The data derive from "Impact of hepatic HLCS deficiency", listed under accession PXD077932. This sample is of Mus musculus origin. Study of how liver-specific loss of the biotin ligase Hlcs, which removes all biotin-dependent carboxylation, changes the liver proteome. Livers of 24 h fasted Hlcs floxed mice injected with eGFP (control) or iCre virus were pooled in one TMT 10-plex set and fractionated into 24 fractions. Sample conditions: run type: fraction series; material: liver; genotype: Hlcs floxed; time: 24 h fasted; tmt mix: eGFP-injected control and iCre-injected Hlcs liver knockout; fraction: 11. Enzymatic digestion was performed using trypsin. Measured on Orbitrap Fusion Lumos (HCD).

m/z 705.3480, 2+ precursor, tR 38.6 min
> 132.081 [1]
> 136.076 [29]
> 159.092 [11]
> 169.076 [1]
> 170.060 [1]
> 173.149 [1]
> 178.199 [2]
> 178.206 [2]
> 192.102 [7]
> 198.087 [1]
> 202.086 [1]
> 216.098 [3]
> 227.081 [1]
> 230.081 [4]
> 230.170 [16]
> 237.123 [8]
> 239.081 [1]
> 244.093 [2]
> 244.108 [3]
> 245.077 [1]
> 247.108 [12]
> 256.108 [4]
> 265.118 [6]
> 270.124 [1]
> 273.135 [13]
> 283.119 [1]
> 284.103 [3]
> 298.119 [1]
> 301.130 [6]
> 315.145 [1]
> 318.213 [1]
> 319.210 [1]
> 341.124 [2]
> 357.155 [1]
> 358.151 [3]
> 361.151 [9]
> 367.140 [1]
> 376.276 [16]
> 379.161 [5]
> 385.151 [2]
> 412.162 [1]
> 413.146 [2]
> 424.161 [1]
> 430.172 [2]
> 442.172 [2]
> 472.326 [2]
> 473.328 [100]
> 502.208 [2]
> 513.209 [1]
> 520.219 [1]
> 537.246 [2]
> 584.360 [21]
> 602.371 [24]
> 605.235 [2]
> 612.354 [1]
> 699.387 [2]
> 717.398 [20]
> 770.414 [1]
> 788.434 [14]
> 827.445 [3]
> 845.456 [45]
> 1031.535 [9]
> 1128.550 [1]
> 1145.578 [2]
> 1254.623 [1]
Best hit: YTNWGADEPK[TMT6plex]
Chance of being right: 99%
Alternatives: none
PTMs: a TMT 6/10/11-plex tag on K10
Chemical formula: C61[13C]4H93N14[15N]O20
Calculated mass: 1408.6826 Da
Precursor error: -0.8 ppm
Intensity explained: 86%
Cleavages seen: 8 of 9
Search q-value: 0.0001
Protein match: Macrophage mannose receptor 1 (Mrc1, Q61830)
Location: 1175-1184
Species: Mus musculus
Neutral mass: 1408.681 Da
Residues the ladder does not order: Y1-T2
Peak labels:
- immonium Y, 136.076
- immonium W, 159.092
- internal TN-H2O, 198.087
- internal TN, 216.098
- intact tag, 230.170
- a2, 237.123
- internal GAD, 244.093
- internal WG, 244.108
- internal DE, 245.077
- b2-H2O, 247.108
- b2, 265.118
- internal NW-CO, 273.135
- internal NW, 301.130
- internal WGA, 315.145
- internal NWG, 358.151
- b3-H2O, 361.151
- y1, 376.276
- b3, 379.161
- internal WGAD, 430.172
- y2, 473.328
- y3-H2O, 584.360
- y3, 602.371
- b5-NH3, 605.235
- y4-H2O, 699.387
- y4, 717.398
- y5, 788.434
- y6-H2O, 827.445
- y6, 845.456
- y7, 1031.535
- y8-NH3, 1128.550
- y8, 1145.578